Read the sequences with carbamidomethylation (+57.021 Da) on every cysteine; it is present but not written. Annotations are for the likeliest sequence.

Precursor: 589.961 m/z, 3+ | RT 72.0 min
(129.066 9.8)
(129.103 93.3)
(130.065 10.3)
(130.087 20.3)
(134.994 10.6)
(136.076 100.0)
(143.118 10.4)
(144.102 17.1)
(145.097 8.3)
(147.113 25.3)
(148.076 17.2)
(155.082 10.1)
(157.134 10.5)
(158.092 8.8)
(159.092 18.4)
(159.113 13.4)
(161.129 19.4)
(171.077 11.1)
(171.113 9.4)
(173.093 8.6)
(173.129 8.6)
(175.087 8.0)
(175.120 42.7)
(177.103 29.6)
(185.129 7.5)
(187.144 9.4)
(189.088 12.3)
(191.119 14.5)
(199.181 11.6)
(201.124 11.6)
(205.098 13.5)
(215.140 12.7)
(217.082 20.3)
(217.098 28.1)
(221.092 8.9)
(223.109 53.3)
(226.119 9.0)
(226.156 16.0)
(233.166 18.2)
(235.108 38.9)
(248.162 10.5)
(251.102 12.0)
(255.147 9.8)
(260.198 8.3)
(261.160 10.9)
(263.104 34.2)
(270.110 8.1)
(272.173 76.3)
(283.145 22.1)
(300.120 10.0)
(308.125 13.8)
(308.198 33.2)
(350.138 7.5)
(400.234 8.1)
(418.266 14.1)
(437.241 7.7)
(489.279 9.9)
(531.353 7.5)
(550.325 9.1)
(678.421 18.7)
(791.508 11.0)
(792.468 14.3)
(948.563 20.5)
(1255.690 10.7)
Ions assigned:
- y1-H2O, 129.103
- y1-NH3, 130.087
- imm Y, 136.076
- y1, 147.113
- a2, 235.108
- b2, 263.104
- int. SYG, 308.125
- b3, 350.138
- y3, 437.241
- y4, 550.325
- y5, 678.421
- y6, 792.468
- y8, 948.563
Match: FDSYGSYGVNKLE[Methyl]FK - outside chance; alternatively FDSYGSYGVNKLEFK[Methyl] - outside chance
These differ only in where the modification sits.
Measured neutral mass: 1766.861 Da

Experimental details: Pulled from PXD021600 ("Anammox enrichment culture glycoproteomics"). The study covers Candidatus Kuenenia stuttgartensis and Candidatus Brocadia sapporoensis. Sample details: material: enrichment culture biomass. Proteins were cut into peptides with trypsin. Tandem mass spectra were obtained on Q Exactive by means of HCD fragmentation.